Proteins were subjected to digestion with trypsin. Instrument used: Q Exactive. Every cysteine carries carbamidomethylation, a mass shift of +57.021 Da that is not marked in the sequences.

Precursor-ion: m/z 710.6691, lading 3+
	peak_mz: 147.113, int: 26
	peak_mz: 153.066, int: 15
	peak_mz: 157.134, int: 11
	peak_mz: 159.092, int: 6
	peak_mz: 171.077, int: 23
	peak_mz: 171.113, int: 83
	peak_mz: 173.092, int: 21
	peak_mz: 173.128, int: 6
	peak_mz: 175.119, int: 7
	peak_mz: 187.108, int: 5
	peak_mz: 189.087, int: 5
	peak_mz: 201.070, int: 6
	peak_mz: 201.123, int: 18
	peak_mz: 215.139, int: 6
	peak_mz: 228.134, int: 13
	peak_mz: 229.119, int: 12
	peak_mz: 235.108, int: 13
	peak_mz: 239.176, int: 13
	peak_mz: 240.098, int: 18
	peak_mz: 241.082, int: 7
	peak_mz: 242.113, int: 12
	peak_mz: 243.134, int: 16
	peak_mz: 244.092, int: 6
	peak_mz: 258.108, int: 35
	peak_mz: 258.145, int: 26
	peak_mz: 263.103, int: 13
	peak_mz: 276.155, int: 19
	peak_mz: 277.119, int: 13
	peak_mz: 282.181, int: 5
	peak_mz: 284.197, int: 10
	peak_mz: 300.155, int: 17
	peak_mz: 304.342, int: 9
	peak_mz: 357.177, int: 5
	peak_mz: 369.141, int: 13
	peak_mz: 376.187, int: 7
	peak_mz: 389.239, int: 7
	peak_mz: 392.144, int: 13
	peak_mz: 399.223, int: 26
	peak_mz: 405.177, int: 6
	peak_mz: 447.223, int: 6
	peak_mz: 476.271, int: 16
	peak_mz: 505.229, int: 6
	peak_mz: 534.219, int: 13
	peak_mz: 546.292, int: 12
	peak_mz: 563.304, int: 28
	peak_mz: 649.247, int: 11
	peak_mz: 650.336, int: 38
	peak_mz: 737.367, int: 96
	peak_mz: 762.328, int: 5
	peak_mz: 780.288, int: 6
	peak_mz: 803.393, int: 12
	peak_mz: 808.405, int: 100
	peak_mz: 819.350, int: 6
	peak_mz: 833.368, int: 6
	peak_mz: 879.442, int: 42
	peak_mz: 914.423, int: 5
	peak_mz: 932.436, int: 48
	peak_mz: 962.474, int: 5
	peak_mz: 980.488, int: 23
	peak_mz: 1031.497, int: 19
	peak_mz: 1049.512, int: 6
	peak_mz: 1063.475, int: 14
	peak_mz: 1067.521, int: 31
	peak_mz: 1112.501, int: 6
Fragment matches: {"147.113": "y1", "276.155": "y2", "389.239": "y3", "476.271": "y4", "563.304": "y5", "650.336": "y6", "737.367": "y7", "808.405": "y8", "879.442": "y9", "980.488": "y10", "1067.521": "y11", "171.113": "b2", "284.197": "b3", "399.223": "b4", "546.292": "b5", "803.393": "b7", "932.436": "b8", "1063.475": "b9", "258.145": "y2-H2O", "962.474": "y10-H2O", "1049.512": "y11-H2O", "914.423": "b8-H2O", "171.077": "internal ST-H2O", "173.092": "internal TA", "173.128": "internal SL-CO", "189.087": "internal ST", "201.123": "internal SL", "215.139": "internal LE-CO", "229.119": "internal LD", "235.108": "internal DF-CO", "240.098": "internal EQ-H2O", "243.134": "internal LE", "258.108": "internal EQ", "263.103": "internal DF", "277.119": "internal FE", "300.155": "internal ALD", "376.187": "internal LDF", "392.144": "internal DFE", "405.177": "internal FEQ", "447.223": "internal ALDF", "505.229": "internal LDFE", "534.219": "internal FEQE"}
Ranking:
  VALDFEQEMSTAASSSSLEK - firm, 99%
Modified residues: none
Theoretical neutral mass: 2128.9834 Da
Mass error: +1.0 ppm
Matched intensity: 83%
Measured neutral mass: 2128.985 Da
Peptide ends: one end was not made by the enzyme